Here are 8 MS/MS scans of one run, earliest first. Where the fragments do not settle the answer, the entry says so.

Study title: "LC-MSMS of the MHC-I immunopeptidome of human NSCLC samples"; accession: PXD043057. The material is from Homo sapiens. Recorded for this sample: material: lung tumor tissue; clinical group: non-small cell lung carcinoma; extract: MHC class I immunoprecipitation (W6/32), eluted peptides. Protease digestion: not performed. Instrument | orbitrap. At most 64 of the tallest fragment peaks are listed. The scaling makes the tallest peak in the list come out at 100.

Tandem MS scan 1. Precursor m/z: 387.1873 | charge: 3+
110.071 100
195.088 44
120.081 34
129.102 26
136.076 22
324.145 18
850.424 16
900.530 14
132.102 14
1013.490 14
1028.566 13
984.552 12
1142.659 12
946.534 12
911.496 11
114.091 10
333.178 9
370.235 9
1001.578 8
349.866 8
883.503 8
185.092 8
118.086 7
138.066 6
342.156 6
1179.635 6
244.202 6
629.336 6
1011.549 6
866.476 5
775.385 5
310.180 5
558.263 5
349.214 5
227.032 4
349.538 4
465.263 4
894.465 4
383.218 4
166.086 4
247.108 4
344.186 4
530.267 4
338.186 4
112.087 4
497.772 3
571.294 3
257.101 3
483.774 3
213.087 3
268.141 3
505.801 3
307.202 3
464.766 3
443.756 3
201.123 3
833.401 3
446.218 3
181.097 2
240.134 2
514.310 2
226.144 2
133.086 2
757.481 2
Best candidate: unknown
Precursor neutral mass: 1158.540 Da

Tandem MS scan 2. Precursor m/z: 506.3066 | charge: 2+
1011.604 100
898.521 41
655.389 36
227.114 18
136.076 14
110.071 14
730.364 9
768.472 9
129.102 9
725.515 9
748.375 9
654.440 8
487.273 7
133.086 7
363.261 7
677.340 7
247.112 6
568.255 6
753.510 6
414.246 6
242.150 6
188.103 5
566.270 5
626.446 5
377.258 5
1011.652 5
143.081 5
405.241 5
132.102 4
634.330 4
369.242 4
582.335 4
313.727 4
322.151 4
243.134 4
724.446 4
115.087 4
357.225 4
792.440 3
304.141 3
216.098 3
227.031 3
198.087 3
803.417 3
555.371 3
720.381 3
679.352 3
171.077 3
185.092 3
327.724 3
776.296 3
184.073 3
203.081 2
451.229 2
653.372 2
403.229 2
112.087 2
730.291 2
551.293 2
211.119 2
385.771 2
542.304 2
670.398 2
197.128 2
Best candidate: SRIPQARAL (almost certain)
Backbone bonds with an ion: 6 of 8 | Precursor neutral mass: 1010.599 Da
What each peak is:
R-NH3 immonium 112.087
y1 132.102
b2-NH3 227.114
b3 357.225
b7²⁺ 405.241
b5 582.335
b6 653.372
y6 655.389
y7 768.472
b7-NH3 792.440
parent 1011.604

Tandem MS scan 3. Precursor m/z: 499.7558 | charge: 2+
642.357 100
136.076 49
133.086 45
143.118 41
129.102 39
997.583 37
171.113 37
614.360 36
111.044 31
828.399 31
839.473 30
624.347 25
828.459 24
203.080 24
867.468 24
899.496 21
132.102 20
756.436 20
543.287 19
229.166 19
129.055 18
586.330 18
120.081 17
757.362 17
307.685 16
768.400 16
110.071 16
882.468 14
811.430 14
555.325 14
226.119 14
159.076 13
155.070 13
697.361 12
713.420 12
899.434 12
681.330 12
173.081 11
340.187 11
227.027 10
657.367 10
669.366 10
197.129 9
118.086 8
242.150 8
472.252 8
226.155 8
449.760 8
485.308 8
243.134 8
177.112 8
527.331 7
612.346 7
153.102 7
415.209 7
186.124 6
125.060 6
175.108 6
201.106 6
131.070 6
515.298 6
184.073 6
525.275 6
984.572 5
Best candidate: unknown
Precursor neutral mass: 997.497 Da

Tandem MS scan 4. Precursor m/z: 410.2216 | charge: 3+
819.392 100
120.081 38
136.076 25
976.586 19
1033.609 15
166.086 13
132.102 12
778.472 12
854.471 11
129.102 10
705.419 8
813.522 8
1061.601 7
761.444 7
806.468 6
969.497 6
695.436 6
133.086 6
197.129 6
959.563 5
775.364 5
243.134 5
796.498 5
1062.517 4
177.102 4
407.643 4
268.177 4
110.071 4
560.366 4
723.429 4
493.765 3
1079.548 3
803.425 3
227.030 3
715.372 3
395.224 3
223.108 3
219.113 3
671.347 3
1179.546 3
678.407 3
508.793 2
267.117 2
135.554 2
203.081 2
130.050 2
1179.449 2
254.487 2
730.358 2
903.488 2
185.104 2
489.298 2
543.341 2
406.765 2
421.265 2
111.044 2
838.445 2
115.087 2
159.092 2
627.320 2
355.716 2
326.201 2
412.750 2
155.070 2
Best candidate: KRFKYMDQL (almost certain)
Backbone bonds with an ion: 5 of 8 | Precursor neutral mass: 1227.643 Da
What each peak is:
F immonium 120.081
y1 132.102
Y immonium 136.076
y2-NH3 243.134
b2-NH3 268.177
b4-NH3 543.341
b4 560.366
a5 695.436
b5-H2O 705.419
b5 723.429
b6 854.471
b7 969.497
b8-H2O 1079.548

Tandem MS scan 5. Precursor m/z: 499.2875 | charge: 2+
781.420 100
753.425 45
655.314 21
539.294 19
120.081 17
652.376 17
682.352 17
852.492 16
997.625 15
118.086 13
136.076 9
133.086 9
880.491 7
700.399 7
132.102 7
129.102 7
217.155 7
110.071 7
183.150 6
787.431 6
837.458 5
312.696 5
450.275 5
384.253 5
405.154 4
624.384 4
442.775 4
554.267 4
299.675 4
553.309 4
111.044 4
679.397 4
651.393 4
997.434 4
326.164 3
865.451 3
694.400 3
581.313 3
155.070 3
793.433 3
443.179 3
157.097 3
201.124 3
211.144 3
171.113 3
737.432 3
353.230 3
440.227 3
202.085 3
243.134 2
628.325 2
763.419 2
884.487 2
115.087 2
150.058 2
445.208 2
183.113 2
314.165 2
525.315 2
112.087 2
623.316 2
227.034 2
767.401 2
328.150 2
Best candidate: VPRGEIEVV (highly likely)
Backbone bonds with an ion: 5 of 8 | Precursor neutral mass: 996.560 Da
What each peak is:
R-NH3 immonium 112.087
y1 118.086
y2 217.155
b3 353.230
internal PRGE 440.227
b5 539.294
internal PRGEI 553.309
a6 624.384
b6 652.376
internal PRGEIE 682.352
a7 753.425
b7 781.420
a8 852.492
b8 880.491

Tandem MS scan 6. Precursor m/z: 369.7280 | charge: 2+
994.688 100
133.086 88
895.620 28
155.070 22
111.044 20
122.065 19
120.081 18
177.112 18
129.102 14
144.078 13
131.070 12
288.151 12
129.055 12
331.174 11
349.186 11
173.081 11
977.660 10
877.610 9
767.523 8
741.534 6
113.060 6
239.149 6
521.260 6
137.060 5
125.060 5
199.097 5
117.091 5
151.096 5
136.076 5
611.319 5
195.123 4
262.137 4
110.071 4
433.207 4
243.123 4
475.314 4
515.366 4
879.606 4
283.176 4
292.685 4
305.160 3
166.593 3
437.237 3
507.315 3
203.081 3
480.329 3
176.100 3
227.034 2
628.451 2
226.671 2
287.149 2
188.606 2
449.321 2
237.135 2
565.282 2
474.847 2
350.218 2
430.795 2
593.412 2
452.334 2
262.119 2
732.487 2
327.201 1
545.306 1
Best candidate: not identified
Precursor neutral mass: 737.441 Da
Seems to contain ions of: LPRLIIRKV [z=3] - b4 480.329, y4 515.366, b5 593.412, y5 628.451, y6 741.534, y8 994.688

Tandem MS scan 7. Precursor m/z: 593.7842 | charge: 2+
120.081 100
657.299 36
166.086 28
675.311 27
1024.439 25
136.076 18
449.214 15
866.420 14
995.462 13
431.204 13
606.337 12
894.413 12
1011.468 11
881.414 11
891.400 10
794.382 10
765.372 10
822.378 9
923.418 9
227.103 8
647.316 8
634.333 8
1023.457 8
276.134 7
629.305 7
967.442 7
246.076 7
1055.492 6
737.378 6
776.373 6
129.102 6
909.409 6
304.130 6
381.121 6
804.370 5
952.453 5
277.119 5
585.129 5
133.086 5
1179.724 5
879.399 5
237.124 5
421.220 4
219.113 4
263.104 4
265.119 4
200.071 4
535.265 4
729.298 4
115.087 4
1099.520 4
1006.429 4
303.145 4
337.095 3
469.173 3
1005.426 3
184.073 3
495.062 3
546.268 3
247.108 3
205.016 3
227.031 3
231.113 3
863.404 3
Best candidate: no peptide assigned
Precursor neutral mass: 1185.554 Da
Seems to contain ions of: TYRNVMEQF [z=2] - y1 166.086, b2 265.119, b3 421.220, b4 535.265, b5 634.333, b6 765.372, b7 894.413

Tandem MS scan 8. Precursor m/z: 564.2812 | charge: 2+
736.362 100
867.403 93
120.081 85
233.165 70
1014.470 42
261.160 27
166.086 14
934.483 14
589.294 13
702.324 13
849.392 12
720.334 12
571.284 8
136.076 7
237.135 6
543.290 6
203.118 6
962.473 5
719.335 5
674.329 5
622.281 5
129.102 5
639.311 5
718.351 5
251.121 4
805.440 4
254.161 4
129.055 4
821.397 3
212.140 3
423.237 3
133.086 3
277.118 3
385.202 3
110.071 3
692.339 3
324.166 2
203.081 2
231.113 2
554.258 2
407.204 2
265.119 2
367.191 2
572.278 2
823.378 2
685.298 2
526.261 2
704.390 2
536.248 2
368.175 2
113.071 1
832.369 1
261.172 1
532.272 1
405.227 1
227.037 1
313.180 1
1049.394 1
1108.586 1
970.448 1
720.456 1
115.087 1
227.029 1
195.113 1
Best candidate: LFMPRSTEF (highly likely)
Backbone bonds with an ion: 5 of 8 | Precursor neutral mass: 1126.548 Da
What each peak is:
F immonium 120.081
y1 166.086
a2 233.165
internal PR 254.161
b2 261.160
y2-H2O 277.118
internal MPR 385.202
internal FMPR 532.272
internal PRSTE 571.284
y5-NH3 622.281
y5 639.311
y6-H2O 718.351
y6-NH3 719.335
y6 736.362
y7-H2O 849.392
y7 867.403
a8 934.483
b8 962.473
y8 1014.470